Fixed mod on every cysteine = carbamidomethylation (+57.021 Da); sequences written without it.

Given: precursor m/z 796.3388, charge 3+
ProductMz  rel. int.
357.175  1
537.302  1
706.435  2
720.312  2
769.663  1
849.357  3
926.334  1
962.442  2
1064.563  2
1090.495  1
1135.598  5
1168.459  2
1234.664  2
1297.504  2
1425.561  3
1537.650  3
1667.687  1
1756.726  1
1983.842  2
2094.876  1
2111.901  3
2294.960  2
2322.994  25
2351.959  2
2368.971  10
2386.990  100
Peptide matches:
- M[+15.9949]QQNIQELEEQLEEEESAR + a calcium ion in place of two protons (+37.947 Da) (site open) [low]
What each peak is: 720.312 = y_6, 849.357 = y_7, 926.334 = b_7, 962.442 = y_8, 1090.495 = y_9, 1168.459 = b_9, 1297.504 = b_10, 1425.561 = b_11, 1667.687 = b_13, 1756.726 = y_14, 1983.842 = y_16, 2094.876 = y_17-NH3, 2111.901 = y_17, 2386.990 = parent

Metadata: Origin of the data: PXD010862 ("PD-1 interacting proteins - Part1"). Derived from Mus musculus. Sample conditions: material: CD4+ effector T cells; extract: Strep-Tactin affinity purification of PD-1 complexes. Digestion was done with trypsin. Instrument = Orbitrap Fusion Lumos. Where isotope peaks gave a fragment's charge, it was converted to its singly charged m/z.